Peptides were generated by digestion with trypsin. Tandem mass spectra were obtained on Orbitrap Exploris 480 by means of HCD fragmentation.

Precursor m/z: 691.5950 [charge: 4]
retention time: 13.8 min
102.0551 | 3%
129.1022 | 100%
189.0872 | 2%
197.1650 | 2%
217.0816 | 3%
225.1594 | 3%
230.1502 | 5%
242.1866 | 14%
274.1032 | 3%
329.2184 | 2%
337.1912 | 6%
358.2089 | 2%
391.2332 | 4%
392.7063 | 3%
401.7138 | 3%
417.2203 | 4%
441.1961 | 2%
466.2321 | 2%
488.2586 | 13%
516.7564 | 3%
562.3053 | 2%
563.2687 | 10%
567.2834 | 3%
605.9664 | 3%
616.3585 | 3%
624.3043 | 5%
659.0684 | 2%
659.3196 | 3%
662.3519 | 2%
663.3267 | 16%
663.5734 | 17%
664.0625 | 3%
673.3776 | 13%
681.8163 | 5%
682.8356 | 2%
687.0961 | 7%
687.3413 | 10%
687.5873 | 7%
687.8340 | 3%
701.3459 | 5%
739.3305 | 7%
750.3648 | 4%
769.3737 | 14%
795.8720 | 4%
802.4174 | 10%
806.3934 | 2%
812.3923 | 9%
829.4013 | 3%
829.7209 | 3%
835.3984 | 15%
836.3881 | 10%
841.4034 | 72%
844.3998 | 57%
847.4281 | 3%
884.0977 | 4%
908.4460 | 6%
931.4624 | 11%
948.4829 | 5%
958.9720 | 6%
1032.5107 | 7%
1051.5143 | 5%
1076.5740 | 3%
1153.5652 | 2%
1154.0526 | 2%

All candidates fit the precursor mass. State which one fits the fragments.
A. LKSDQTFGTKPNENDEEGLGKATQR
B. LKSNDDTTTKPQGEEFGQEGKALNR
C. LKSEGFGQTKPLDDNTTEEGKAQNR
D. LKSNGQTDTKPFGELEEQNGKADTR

It is C, LKSEGFGQTKPLDDNTTEEGKAQNR.

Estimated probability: 99%
Matched peaks:
y23^3+	841.40
y15^2+	844.40
y24^4+ M+1	663.57
y24^4+	663.33
y15-H2O^2+	835.40
y21^3+	769.37
b2	242.19
y6	673.38
y4	488.26
y8	931.46
y7	802.42
p-NH3^4+	687.34
y15^3+	563.27
y22^3+	812.39
y13^2+	739.33
y9	1032.51
p-NH3^4+ M+1	687.59
p-H2O^4+	687.10
y17^2+	958.97
y16^2+	908.45
y6^2+	337.19
y12^2+	681.82
b9	948.48
int. TK	230.15
y11^2+	624.30
y19^2+	1051.51
y19^3+	701.35
y14^2+	795.87
y24^3+	884.10
y3	417.22
y20^3+	750.36
y7^2+	401.71
int. SE	217.08
int. SEG	274.10
b8	847.43
y9^2+	516.76
y5	616.36
b10	1076.57
p-NH3^4+ M+2	687.83
b2-NH3	225.16
y16^3+	605.97
y10^2+	567.28
E immonium	102.06
y7-H2O^2+	392.71
b3	329.22
y21^2+	1153.57
b6	662.35
int. SE-CO	189.09
int. QTK	358.21
y8^2+	466.23
int. PLDD	441.20